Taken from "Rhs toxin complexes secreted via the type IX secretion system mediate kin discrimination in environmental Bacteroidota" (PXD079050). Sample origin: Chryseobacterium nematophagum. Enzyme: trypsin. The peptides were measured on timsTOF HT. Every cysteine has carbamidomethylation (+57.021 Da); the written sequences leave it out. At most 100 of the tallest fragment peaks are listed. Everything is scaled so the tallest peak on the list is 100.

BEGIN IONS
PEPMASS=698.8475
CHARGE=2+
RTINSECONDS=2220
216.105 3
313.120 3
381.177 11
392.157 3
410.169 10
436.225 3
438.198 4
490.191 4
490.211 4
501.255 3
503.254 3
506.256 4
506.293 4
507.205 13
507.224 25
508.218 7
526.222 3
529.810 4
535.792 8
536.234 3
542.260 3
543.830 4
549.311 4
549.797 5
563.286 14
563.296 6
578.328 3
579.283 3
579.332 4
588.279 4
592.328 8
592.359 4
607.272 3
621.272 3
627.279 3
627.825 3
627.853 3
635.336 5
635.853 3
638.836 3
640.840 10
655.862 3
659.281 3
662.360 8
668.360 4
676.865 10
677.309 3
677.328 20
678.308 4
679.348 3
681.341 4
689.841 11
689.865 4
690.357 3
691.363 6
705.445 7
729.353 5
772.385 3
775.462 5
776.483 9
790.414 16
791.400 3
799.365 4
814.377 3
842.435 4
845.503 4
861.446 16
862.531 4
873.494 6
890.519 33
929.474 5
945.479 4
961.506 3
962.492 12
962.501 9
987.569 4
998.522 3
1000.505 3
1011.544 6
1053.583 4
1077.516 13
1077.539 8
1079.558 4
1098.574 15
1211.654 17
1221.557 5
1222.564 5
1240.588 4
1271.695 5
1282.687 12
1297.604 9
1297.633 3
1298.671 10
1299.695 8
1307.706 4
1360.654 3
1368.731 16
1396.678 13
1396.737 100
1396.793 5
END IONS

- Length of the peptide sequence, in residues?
  13 amino acid residues.

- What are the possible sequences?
  - VGYN[+0.9840]TAINGPFN[+0.9840]K: firm

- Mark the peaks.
  506.256  y4
536.234  b5
563.286  y5
607.272  b6
677.328  y6
689.841  precursor-H2O++
790.414  y7
861.446  y8
945.479  y9-NH3
962.492  y9
1077.516  y10
1222.564  y11-H2O
1240.588  y11
1297.604  y12
1396.678  precursor

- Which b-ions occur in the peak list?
  b5 and b6.

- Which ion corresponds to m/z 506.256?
  The identity of the m/z 506.256 peak is y4: the last 4 residues (PFNK), charge 1+.

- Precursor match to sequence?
  Calculated m/z: 698.8408; error: +9.6 ppm.

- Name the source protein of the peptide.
  DUF1573 domain-containing protein (D1631_06725, A0A3M7TDI0), residues 85 to 97; number of other genes with the same peptide: 1.